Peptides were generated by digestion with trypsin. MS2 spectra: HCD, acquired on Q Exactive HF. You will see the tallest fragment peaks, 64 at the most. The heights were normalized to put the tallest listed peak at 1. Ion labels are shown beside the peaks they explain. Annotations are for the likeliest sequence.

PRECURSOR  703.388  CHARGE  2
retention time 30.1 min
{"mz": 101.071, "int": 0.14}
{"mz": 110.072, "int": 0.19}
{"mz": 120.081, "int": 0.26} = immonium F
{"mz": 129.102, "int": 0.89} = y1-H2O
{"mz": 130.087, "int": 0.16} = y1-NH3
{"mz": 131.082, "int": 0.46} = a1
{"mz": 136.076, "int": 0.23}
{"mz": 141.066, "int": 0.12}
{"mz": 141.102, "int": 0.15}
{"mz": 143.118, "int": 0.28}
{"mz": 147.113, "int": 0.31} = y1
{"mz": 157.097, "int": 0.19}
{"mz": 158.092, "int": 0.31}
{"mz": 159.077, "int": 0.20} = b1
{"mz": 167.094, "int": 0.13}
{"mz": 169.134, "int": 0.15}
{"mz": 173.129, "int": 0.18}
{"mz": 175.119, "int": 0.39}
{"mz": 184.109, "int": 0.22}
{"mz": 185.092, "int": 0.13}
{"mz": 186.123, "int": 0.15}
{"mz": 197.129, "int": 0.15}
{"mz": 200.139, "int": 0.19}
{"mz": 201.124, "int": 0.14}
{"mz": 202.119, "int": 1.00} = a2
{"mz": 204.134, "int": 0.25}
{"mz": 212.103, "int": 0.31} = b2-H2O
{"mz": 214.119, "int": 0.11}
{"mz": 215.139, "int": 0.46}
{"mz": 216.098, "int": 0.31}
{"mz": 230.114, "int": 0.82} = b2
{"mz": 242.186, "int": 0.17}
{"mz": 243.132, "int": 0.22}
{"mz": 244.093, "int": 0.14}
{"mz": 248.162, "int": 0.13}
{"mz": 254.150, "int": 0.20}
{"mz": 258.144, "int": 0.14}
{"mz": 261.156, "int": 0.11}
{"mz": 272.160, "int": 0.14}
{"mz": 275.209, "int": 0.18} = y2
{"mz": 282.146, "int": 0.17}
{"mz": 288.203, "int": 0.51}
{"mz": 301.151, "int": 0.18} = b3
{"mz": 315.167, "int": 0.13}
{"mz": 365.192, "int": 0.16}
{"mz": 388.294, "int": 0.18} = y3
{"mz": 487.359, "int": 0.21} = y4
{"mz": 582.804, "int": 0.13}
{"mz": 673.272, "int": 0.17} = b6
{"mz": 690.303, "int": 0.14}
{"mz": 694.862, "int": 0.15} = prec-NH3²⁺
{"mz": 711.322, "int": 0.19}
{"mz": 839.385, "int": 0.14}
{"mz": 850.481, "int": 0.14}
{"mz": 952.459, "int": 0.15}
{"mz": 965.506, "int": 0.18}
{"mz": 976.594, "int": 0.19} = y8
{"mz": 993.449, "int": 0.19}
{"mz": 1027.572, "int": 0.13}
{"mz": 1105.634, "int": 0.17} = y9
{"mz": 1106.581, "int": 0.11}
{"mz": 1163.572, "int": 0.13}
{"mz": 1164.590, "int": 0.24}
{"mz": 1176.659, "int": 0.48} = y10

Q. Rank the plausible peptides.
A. [Carbamidomethyl]-TAAENEFVVLKK
Reliability: highly likely, 85%
Also possible: something else - less likely, 15%

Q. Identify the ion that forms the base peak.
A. m/z 202.119 is labelled a2, which refers to the first 2 residues (TA), charge 1+, minus CO.